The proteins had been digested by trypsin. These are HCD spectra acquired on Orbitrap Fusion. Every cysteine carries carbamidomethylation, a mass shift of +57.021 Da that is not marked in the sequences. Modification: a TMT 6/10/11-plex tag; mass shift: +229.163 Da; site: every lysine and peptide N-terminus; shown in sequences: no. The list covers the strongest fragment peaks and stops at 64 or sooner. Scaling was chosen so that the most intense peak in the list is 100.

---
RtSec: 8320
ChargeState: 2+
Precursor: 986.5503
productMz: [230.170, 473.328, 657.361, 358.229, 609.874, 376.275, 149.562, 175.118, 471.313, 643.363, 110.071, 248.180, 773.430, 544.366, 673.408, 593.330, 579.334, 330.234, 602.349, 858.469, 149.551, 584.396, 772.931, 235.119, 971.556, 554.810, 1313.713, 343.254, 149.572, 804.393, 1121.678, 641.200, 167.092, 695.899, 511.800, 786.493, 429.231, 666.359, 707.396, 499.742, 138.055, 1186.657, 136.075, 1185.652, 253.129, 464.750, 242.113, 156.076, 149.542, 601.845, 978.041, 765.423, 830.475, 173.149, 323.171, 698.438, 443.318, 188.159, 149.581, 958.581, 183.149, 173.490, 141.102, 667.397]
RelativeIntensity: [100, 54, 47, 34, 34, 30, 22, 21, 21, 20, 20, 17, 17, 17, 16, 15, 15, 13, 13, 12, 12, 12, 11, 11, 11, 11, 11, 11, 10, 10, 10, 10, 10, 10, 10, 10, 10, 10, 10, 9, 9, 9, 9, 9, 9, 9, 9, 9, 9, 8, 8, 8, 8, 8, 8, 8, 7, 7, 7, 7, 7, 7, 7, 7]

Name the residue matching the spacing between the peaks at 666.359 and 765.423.
The observed gap, 99.064, agrees with the residue mass of valine (V), 99.068.

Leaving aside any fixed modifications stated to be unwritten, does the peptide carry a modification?
Negative.

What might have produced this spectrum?
QLLNCLHVVTLYNR
P(correct): 99%

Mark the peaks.
110.071 H immonium, 136.075 Y immonium, 175.118 y1, 230.170 cleaved tag, 330.234 a1, 358.229 b1, 443.318 a2, 471.313 b2, 554.810 b7^2, 584.396 b3, 666.359 y5, 698.438 b4, 765.423 y6, 830.475 a5, 858.469 b5, 971.556 b6, 978.041 p-NH3^2